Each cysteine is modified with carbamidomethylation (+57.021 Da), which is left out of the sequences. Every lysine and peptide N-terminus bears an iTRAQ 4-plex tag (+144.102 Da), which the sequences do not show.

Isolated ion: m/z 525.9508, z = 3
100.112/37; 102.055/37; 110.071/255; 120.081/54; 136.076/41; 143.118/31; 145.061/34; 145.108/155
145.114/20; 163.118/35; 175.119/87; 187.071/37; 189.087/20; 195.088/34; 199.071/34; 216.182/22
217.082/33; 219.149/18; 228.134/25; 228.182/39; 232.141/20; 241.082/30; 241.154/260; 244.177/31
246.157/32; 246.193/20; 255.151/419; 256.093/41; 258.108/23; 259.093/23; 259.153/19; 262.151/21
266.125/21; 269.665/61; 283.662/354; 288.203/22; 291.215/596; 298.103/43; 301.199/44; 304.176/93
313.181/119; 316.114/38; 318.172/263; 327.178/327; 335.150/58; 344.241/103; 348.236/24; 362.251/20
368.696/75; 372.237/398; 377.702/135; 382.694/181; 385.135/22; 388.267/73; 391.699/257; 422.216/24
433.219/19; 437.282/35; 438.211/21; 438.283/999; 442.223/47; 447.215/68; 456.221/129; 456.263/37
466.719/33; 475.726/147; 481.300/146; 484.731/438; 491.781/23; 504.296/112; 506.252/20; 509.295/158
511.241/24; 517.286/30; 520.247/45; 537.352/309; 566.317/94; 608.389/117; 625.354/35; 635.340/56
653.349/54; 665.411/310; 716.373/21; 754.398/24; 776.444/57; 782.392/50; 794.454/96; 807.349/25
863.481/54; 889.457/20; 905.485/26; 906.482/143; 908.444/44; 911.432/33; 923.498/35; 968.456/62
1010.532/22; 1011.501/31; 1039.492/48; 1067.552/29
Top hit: VGAHGSEEGAVFK
Assignment confidence: secure
PTMs: only the fixed ones | Molecular formula: C64[13C]6H110N18[15N]2O21 | Monoisotopic mass: 1574.8296 Da | Share of listed intensity explained: 78% | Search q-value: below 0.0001 | Stretches of unproven order: none
Fragment matches: 291.215 = y1 +K | 438.283 = y2 +F | 537.352 = y3 +V | 608.389 = y4 +A | 665.411 = y5 +G | 794.454 = y6 +E | 923.498 = y7 +E | 1010.532 = y8 +S | 1067.552 = y9 +G | 244.177 = b1 +V | 301.199 = b2 +G | 372.237 = b3 +A | 509.295 = b4 +H | 255.151 = b4²⁺ | 566.317 = b5 +G | 283.662 = b5²⁺ | 653.349 = b6 +S | 327.178 = b6²⁺ | 782.392 = b7 +E | 391.699 = b7²⁺ | 911.432 = b8 +E | 456.221 = b8²⁺ | 968.456 = b9 +G | 484.731 = b9²⁺ | 1039.492 = b10 +A | 520.247 = b10²⁺ | 776.444 = y6-H2O | 905.485 = y7-H2O | 635.340 = b6-H2O | 318.172 = b6-H2O²⁺ | 382.694 = b7-H2O²⁺ | 447.215 = b8-H2O²⁺ | 475.726 = b9-H2O²⁺ | 511.241 = b10-H2O²⁺ | 216.182 = a1 | 344.241 = a3 | 481.300 = a4 | 625.354 = a6 | 754.398 = a7 | 1011.501 = a10 | 145.061 = internal GS | 187.071 = internal EG | 189.087 = internal SE-CO | 195.088 = internal HG | 199.071 = internal SE-H2O | 217.082 = internal SE | 228.134 = internal GAV | 241.082 = internal EE-H2O | 258.108 = internal EGA | 259.093 = internal EE | 266.125 = internal GAH | 298.103 = internal EEG-H2O | 316.114 = internal EEG | 102.055 = imm E | 110.071 = imm H | 120.081 = imm F | 145.108 = intact tag

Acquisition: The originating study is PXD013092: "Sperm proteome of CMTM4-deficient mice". In terms of species, the sample is from Mus musculus. Experimental condition: material: sperm; itraq mix: Cmtm4 knockout and wild type. Cleaved with trypsin. Spectrometer: Q Exactive.